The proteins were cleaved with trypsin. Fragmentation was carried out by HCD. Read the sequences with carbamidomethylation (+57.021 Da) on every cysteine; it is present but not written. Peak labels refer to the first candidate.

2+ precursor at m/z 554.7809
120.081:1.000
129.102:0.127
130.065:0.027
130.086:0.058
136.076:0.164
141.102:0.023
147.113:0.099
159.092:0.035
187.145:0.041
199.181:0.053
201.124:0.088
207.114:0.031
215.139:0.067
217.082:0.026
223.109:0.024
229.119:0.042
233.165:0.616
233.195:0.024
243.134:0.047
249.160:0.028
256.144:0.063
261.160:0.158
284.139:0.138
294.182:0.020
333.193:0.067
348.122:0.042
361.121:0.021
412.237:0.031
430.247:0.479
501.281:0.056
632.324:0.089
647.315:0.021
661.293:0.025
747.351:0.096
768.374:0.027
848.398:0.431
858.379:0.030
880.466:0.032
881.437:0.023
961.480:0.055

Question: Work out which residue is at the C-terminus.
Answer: K = lysine.

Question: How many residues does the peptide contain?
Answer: 9 residues in total.

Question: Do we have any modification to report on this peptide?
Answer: No, there is none to report.

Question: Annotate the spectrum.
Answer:
m/z 120.081: Imm-F
m/z 129.102: y1-H2O
m/z 130.086: y1-NH3
m/z 147.113: y1
m/z 159.092: Imm-W
m/z 187.145: int. LT-CO
m/z 215.139: int. LT
m/z 217.082: int. TD
m/z 233.165: a2
m/z 256.144: int. PW-CO
m/z 261.160: b2
m/z 284.139: int. PW
m/z 333.193: y2
m/z 348.122: int. TDM
m/z 412.237: y3-H2O
m/z 430.247: y3
m/z 501.281: y4
m/z 632.324: y5
m/z 747.351: y6
m/z 848.398: y7
m/z 961.480: y8

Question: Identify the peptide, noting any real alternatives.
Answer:
1) FLTDMAPWK (high)

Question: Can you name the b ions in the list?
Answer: b2.

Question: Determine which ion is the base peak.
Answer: The peak at m/z 120.081 is assigned to Imm-F, which represents the immonium ion of phenylalanine.

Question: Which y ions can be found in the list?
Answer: y1, y2, y3, y4, y5, y6, y7 and y8.

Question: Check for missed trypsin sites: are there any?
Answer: None.